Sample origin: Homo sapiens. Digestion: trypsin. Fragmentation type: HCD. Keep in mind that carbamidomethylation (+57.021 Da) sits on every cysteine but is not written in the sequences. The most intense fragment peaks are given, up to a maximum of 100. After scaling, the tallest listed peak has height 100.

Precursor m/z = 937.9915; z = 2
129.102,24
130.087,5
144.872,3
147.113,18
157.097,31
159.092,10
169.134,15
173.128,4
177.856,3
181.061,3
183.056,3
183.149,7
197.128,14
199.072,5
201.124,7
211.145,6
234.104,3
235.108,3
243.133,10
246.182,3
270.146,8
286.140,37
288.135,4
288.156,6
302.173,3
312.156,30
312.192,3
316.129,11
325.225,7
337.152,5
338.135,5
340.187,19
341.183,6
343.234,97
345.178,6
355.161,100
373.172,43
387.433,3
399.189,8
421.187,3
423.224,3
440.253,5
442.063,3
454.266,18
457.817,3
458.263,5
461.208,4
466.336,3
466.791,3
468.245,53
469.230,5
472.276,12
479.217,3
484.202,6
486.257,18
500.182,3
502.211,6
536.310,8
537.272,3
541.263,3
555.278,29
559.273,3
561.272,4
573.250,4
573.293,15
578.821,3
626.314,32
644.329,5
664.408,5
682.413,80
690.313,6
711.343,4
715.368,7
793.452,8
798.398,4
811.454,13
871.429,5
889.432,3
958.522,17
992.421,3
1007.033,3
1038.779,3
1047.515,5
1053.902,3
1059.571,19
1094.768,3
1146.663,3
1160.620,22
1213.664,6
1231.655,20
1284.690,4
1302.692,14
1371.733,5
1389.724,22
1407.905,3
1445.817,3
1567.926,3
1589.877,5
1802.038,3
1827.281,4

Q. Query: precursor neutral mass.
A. 1873.968 Da [(m/z − 1.00728) × 2].

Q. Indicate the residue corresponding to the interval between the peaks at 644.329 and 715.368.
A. Gap 71.039: alanine (A), residue mass 71.037.

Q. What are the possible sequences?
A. (carb)-LESLSAATTFEPLEPVK [very high, 99%]

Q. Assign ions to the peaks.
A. 129.10 -> a1, 130.09 -> y1-NH3, 147.11 -> y1, 157.10 -> b1, 169.13 -> internal-PV-CO, 173.13 -> internal-SL-CO, 183.15 -> internal-PL-CO, 197.13 -> internal-PV, 201.12 -> internal-SL, 211.15 -> internal-PL, 243.13 -> internal-LE, 246.18 -> y2, 270.15 -> internal-SLS-H2O, 286.14 -> b2, 288.16 -> internal-SLS, 325.23 -> y3-H2O, 340.19 -> internal-EPL, 343.23 -> y3, 345.18 -> a3, 355.16 -> b3-H2O, 373.17 -> b3, 454.27 -> y4-H2O, 458.26 -> a4, 468.25 -> b4-H2O, 469.23 -> internal-EPLE, 472.28 -> y4, 479.22 -> internal-TTFE, 486.26 -> b4, 536.31 -> internal-PLEPV, 555.28 -> b5-H2O, 573.29 -> b5, 626.31 -> b6-H2O, 644.33 -> b6, 664.41 -> y6-H2O, 682.41 -> y6, 715.37 -> b7, 793.45 -> y7-H2O, 798.40 -> b8-H2O, 811.45 -> y7, 958.52 -> y8, 1059.57 -> y9, 1160.62 -> y10, 1231.66 -> y11, 1284.69 -> y12-H2O, 1302.69 -> y12, 1389.72 -> y13

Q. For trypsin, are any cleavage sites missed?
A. Zero missed sites.